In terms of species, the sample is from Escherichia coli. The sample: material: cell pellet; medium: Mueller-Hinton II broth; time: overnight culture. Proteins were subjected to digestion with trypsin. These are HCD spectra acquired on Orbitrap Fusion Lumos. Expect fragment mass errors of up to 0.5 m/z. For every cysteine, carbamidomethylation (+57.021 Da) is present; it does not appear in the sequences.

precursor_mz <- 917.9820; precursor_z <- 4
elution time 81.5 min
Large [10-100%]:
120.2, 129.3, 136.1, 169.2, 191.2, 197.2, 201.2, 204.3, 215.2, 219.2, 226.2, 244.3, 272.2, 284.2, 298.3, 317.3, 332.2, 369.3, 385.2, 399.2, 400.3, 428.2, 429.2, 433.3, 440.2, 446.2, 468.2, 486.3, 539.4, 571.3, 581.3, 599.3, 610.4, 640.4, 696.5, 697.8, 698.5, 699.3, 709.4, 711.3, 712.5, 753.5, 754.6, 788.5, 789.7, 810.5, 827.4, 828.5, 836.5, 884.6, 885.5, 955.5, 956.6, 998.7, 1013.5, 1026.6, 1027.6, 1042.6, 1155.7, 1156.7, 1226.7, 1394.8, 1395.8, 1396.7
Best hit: AFITPLSLQAVSGYPVSDSLLDPAAEAAMGHIELGK
Confidence: 0.90
Formula: C165H262N40O52S | Matched intensity: 46% | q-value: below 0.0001 | Source protein: Coenzyme A biosynthesis bifunctional protein CoaBC (coaBC, P0ABQ0) | Location: 45-80 | Precursor neutral mass: 3667.899 Da | Order not shown by the fragments: A1-F2, P5-A10, V11-V16, S17-D22, P23-A24, H31-I32, G35-K36
Identified fragments: 136.1: imm(Y), 219.2: b2, 1394.8: y14, 1395.8: y14 iso1, 120.2: imm(F), 753.5: y7, 191.2: a2, 433.3: b4, 884.6: y8, 201.2: b2-H2O, 332.2: b3, 1026.6: y10, 712.5: b7-H2O, 446.2: y4, 955.5: y9, 754.6: y7 iso1, 1013.5: y20(2+), 204.3: y2, 1226.7: y12, 696.5: y6, 317.3: y3, 129.3: y1-H2O, 1042.6: b10, 885.5: y8 iso1, 1155.7: y11